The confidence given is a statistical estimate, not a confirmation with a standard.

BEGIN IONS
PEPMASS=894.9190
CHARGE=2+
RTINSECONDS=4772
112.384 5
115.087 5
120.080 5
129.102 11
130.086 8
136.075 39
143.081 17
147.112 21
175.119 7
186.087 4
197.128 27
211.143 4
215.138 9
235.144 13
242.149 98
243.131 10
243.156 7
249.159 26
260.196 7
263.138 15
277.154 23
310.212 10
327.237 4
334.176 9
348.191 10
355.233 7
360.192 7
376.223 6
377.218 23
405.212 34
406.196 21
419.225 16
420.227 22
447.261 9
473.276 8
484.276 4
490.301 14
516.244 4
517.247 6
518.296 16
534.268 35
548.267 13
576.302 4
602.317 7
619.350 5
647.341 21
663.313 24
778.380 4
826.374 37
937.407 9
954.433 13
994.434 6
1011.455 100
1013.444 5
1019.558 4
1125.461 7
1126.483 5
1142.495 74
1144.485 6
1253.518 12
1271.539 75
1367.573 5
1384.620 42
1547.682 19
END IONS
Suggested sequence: AAVYLEMGQYENC[Carbamidomethyl]IK [99%]
Calculated monoisotopic mass: 1787.8222 Da; Cleavages seen: 13 of 14; Protein match: STI1 domain-containing protein (AXG93_2953s1090, A0A176WLB3); Protein's organism: Marchantia polymorpha; Observed mass: 1787.823 Da
Peak assignments:
115.087: a2
129.102: y1-18
130.086: y1-17
136.075: immonium Y
143.081: b2
147.112: y1
186.087: internal GQ
215.138: internal LE-28
235.144: internal VY-28
242.149: b3
243.131: internal LE
249.159: internal YL-28
260.196: y2
263.138: internal VY
277.154: internal YL
334.176: internal AVY
376.223: internal VYL
377.218: a4
405.212: b4
406.196: internal YLE
420.227: y3
447.261: internal AVYL
490.301: a5
517.247: y4-17
518.296: b5
534.268: y4
647.341: b6
663.313: y5
778.380: b7
826.374: y6
937.407: y7-17
954.433: y7
994.434: y8-17
1011.455: y8
1125.461: y9-17
1142.495: y9
1253.518: y10-18
1271.539: y10
1384.620: y11
1547.682: y12

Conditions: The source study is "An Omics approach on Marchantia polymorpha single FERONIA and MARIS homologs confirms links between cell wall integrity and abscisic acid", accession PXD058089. The sample analysed here came from Marchantia polymorpha. Sample details: run type: fraction series; material: thallus with rhizoids; pooled conditions: Tak-1, Tak-2, Mpfer-1, Mpmri-1; extract: strong cation exchange fractionation; fraction: SCX fraction 7. Peptides were generated by digestion with trypsin. The spectra come from Q Exactive Plus, and fragmentation was by HCD.